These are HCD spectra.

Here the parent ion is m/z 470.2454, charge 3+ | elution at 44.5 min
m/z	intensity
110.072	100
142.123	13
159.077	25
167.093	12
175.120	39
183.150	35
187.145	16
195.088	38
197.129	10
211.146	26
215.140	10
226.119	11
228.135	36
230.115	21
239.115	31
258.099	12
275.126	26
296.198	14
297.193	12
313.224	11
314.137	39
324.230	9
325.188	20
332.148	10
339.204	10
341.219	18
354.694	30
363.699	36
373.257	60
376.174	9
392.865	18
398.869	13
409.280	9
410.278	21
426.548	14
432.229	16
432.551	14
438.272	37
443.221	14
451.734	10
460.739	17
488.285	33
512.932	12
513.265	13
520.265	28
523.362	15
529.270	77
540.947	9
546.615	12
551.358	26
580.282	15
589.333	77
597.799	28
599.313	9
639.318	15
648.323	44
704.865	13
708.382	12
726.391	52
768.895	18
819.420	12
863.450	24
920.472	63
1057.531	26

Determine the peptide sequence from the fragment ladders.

Since the precursor at m/z 470.2454 has charge 3+, its neutral mass is 1407.714 Da.

Reading from the C-terminal end, the y series starts at water plus a proton (19.018):
y1 175.120: +156.102 = R
y3 373.257: +198.137 = tentatively V + V
y4 488.285: +115.028 = D
y5 589.333: +101.048 = T
y6 726.391: +137.058 = H
y7 863.450: +137.059 = H
y8 920.472: +57.022 = G
y9 1057.531: +137.059 = H
Delta (MH+ - last y): 351.19 = residues left unassigned

Together the steps give [351.19 Da]HGHHTD[198.137 Da]R, with each open stretch written as its mass.

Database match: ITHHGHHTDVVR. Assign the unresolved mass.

Gap 351.19 -> ITH (351.191)
Gap 198.137 -> VV (198.137)
Total: 1407.712 Da calculated, 1407.714 Da from the precursor.

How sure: confident
Peak annotations:
  175.120 y1
  373.257 y3
  488.285 y4
  589.333 y5
  726.391 y6
  363.699 y6 2+
  863.450 y7
  432.229 y7 2+
  920.472 y8
  460.739 y8 2+
  1057.531 y9
  529.270 y9 2+
  597.799 y10 2+
  398.869 y10 3+
  648.323 y11 2+
  432.551 y11 3+
  215.140 b2
  708.382 y6-H2O
  354.694 y6-H2O 2+
  451.734 y8-H2O 2+
  520.265 y9-H2O 2+
  639.318 y11-H2O 2+
  197.129 b2-H2O
  187.145 a2
  704.865 precursor 2+
  167.093 int HG-CO
  195.088 int HG
  239.115 int TH
  275.126 int HH
  332.148 int HHG
  376.174 int THH
  110.072 H immonium